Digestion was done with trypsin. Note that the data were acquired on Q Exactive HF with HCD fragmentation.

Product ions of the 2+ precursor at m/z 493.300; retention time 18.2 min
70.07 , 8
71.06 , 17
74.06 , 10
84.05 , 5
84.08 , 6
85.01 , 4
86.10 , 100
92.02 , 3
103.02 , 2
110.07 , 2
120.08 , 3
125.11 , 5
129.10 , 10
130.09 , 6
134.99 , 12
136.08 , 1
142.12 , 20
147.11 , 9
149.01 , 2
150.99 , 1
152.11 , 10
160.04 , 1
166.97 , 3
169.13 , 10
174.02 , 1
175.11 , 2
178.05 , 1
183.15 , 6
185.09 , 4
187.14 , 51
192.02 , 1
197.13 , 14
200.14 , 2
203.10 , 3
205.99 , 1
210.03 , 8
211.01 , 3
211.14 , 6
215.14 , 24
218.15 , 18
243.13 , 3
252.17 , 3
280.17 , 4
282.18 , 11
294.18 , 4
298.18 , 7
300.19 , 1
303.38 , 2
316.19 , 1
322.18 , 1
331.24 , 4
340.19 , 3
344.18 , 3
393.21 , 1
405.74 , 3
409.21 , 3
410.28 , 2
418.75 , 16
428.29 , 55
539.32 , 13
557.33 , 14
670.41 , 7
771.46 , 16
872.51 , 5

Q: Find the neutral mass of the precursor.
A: 984.585 Da, where the mass equals 2 times (m/z − 1.00728).

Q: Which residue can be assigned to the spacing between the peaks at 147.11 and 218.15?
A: Gap 71.04: alanine (A), residue mass 71.04.

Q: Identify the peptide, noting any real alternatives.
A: LTTIEPLAK
Match confidence: very strong, 99%
Other contenders: n/a

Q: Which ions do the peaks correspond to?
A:
y_1 147.11
y_2 218.15
y_3 331.24
y_4 428.29
y_5 557.33
y_6 670.41
y_7 771.46
y_8 872.51
b_2 215.14
b_3 316.19
y_1-H2O 129.10
y_1-NH3 130.09
y_2-H2O 200.14
y_4-H2O 410.28
y_5-H2O 539.32
b_2-H2O 197.13
b_3-H2O 298.18
a_2 187.14
internal TT-CO 175.11
internal PL-CO 183.15
internal TT-H2O 185.09
internal TT 203.10
internal PL 211.14
internal IE 243.13
internal PLA 282.18
internal IEP-H2O 322.18
internal IEP 340.19
internal TIE 344.18
imm. P 70.07
imm. T 74.06
imm. E-H2O 84.05
imm. K-NH3 84.08
imm. L/I 86.10

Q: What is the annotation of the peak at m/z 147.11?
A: You are looking at y_1 at m/z 147.11, which corresponds to the last residue (K), charge 1+.